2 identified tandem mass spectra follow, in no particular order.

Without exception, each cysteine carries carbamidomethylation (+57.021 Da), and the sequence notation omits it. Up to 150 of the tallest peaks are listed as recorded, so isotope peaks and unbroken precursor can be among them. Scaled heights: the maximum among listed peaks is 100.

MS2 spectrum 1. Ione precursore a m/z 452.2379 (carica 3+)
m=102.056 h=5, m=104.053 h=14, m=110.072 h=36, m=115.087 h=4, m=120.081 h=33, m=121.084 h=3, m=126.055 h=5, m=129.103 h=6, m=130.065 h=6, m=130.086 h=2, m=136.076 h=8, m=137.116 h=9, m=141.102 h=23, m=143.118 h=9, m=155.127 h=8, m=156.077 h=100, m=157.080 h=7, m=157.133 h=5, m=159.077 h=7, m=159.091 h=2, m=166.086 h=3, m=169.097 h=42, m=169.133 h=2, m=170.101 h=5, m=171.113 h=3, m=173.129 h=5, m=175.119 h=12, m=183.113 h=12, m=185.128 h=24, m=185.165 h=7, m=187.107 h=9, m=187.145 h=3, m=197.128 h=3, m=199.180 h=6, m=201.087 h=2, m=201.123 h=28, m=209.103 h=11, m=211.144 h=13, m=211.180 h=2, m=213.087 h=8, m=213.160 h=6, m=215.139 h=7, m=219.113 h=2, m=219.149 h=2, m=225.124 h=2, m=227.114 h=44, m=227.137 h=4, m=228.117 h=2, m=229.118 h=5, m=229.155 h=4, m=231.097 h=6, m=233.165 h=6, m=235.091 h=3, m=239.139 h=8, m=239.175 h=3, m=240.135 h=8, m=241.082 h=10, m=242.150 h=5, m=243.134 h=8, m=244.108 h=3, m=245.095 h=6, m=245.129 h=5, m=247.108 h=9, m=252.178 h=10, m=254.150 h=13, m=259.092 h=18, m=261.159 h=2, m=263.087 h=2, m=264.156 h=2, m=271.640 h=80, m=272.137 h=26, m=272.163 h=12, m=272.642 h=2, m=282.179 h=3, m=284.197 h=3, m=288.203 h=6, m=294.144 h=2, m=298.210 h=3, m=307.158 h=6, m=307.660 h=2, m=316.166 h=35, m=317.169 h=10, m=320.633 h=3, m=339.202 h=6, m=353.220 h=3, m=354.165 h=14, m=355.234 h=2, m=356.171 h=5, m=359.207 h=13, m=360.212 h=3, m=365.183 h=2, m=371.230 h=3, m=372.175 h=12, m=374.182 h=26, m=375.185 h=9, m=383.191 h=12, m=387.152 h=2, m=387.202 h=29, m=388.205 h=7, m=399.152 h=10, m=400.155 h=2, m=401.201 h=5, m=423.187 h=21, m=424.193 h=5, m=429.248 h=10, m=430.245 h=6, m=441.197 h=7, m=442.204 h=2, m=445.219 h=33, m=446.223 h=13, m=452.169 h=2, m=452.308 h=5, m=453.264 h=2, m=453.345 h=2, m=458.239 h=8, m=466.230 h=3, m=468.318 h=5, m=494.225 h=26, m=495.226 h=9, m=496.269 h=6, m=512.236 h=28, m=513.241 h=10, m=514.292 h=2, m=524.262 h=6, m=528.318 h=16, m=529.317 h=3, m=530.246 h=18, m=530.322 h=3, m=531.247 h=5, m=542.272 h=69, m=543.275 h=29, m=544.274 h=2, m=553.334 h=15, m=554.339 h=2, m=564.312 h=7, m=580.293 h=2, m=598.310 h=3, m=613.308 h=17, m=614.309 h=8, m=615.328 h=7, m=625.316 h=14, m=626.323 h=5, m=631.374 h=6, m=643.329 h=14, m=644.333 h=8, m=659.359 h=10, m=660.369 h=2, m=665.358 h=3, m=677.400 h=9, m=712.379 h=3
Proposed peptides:
1. EELSALVAPAFAH - near certain, 99%
Annotated peaks: {"156.077": "y1", "227.114": "y2", "374.182": "y3", "445.219": "y4", "542.272": "y5", "271.640": "y5++", "613.308": "y6", "307.158": "y6++", "712.379": "y7", "259.092": "b2", "372.175": "b3", "530.246": "b5", "643.329": "b6", "209.103": "y2-H2O", "356.171": "y3-H2O", "241.082": "b2-H2O", "354.165": "b3-H2O", "441.197": "b4-H2O", "512.236": "b5-H2O", "625.316": "b6-H2O", "102.056": "a1", "231.097": "a2", "141.102": "AP-CO internal", "143.118": "VA-CO internal", "157.133": "AL-CO internal", "159.077": "SA internal", "169.097": "AP internal", "171.113": "VA internal", "173.129": "LS-CO internal", "183.113": "LS-H2O internal", "185.128": "AL internal", "185.165": "LV-CO internal", "201.123": "LS internal", "213.160": "LV internal", "215.139": "EL-CO internal", "219.113": "AF internal", "225.124": "EL-H2O internal", "240.135": "APA internal", "243.134": "EL internal", "254.150": "LSA-H2O internal", "272.163": "LSA internal", "284.197": "ALV internal", "316.166": "PAF internal", "339.202": "VAPA internal", "355.234": "ALVA internal", "371.230": "SALV internal", "387.202": "APAF internal", "401.201": "ELSA internal", "110.072": "imm H", "120.081": "imm F", "121.084": "imm F M+1", "157.080": "y1 M+1", "170.101": "AP internal M+1", "228.117": "y2 M+1", "307.660": "y6++ M+1", "317.169": "PAF internal M+1", "375.185": "y3 M+1", "388.205": "APAF internal M+1", "442.204": "b4-H2O M+1", "446.223": "y4 M+1", "513.241": "b5-H2O M+1", "531.247": "b5 M+1", "543.275": "y5 M+1", "544.274": "y5 M+2", "614.309": "y6 M+1", "626.323": "b6-H2O M+1", "644.333": "b6 M+1"}

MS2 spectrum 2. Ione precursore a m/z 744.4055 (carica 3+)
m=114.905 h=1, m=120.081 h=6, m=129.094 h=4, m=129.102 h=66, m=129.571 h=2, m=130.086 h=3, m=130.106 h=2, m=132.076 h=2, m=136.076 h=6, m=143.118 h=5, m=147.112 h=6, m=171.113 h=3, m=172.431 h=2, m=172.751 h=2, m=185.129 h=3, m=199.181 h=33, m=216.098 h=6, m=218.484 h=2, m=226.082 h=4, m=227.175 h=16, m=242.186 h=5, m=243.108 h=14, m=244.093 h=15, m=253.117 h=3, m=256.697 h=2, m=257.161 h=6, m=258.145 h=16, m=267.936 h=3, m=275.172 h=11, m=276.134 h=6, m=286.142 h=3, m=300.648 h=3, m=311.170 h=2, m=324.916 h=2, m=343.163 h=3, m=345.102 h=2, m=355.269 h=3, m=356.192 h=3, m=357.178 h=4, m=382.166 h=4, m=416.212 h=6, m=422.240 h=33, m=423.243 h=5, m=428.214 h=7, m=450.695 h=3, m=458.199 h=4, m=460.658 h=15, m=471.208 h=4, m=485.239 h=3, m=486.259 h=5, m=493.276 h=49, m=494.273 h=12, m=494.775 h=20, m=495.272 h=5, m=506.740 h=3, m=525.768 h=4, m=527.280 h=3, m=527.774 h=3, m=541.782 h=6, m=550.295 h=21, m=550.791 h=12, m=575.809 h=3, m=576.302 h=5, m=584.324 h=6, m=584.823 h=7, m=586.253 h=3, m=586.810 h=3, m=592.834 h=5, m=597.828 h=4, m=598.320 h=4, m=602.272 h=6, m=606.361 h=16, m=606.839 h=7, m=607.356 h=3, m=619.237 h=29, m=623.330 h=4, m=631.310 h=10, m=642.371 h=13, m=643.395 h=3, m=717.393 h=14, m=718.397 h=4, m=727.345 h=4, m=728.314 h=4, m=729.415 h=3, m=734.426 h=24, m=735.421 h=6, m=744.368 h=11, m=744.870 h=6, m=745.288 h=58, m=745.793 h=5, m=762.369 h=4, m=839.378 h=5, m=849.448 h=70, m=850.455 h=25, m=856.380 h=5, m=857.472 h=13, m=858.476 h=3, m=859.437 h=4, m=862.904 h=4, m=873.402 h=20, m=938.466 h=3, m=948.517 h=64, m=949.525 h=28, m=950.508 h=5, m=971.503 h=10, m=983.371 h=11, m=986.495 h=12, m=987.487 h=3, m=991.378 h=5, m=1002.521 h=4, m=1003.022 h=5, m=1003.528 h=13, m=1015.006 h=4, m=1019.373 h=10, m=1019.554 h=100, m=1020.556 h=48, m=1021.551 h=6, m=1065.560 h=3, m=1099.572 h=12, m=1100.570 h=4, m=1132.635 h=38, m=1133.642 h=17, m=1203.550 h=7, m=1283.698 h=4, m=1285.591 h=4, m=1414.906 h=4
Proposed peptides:
1. ILKTGESQNQLAVDQIAFQK - near certain, 99%
Annotated peaks: {"147.112": "y1", "275.172": "y2", "422.240": "y3", "493.276": "y4", "606.361": "y5", "734.426": "y6", "849.448": "y7", "948.517": "y8", "1019.554": "y9", "1132.635": "y10", "227.175": "b2", "355.269": "b3", "729.415": "b7", "857.472": "b8", "486.259": "b9++", "1099.572": "b10", "550.295": "b10++", "606.839": "b11++", "1283.698": "b12", "129.102": "y1-H2O", "130.086": "y1-NH3", "257.161": "y2-H2O", "258.145": "y2-NH3", "717.393": "y6-NH3", "1002.521": "y9-NH3", "541.782": "b10-NH3++", "597.828": "b11-H2O++", "598.320": "b11-NH3++", "199.181": "a2", "143.118": "AV-CO internal", "171.113": "AV internal", "185.129": "LA internal", "216.098": "SQ internal", "242.186": "LK internal", "243.108": "QN internal", "244.093": "DQ internal", "276.134": "FQ internal", "286.142": "AVD internal", "343.163": "VDQ internal", "356.192": "NQL internal", "357.178": "DQI internal", "416.212": "KTGE internal", "428.214": "DQIA internal", "458.199": "SQNQ internal", "120.081": "imm F", "130.106": "y1-H2O M+1", "423.243": "y3 M+1", "718.397": "y6-NH3 M+1", "850.455": "y7 M+1", "858.476": "b8 M+1", "949.525": "y8 M+1", "1020.556": "y9 M+1", "1021.551": "y9 M+2", "1100.570": "b10 M+1", "1133.642": "y10 M+1"}

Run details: The sample material stems from Homo sapiens. The spectra were recorded with HCD fragmentation.